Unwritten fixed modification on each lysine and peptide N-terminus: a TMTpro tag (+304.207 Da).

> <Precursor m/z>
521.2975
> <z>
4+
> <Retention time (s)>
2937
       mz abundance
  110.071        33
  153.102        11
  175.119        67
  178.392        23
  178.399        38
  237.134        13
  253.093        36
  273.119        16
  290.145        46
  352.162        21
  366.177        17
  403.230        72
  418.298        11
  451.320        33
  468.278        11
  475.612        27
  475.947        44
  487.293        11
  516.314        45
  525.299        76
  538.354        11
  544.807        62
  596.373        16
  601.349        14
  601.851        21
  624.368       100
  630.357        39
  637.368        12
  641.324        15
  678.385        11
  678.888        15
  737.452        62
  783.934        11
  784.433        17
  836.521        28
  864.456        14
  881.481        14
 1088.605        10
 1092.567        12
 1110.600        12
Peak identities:
immonium H: 110.071
y1: 175.119
int VH: 237.134
int HD: 253.093
y2-NH3: 273.119
y2: 290.145
int VHD: 352.162
int HDI: 366.177
y3: 403.230
b1: 468.278
b6++: 487.293
y4: 516.314
b2: 525.299
b7++: 544.807
a3: 596.373
b8++: 601.349
b8++ M+1: 601.851
b3: 624.368
y5: 630.357
b10++: 678.385
b10++ M+1: 678.888
b4: 737.452
b12++: 783.934
b12++ M+1: 784.433
b5: 836.521
y8-NH3: 864.456
y8: 881.481
b7: 1088.605
y10-NH3: 1092.567
Sequence: YGVIVHDIAT[Dehydrated]PNLIDR (0.85)
Molecular formula: C89[13C]7H153N23[15N]2O26
Error: +0.7 ppm
Intensity explained: 79%
Bonds covered: 14 of 15
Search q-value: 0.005
Source protein: Mannose-1-phosphate guanyltransferase (PSA1, P41940)
Protein's organism: Saccharomyces cerevisiae
Measured neutral mass: 2081.161 Da
Order taken from the database: A9-T10

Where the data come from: Derived from Saccharomyces cerevisiae. Experimental condition: strain: W303; material: cells; genotype: wild type; medium: YEPD (yeast extract, peptone, glucose); method: TMT isobaric labelling. The proteins were cleaved with trypsin. Fragmentation used: HCD.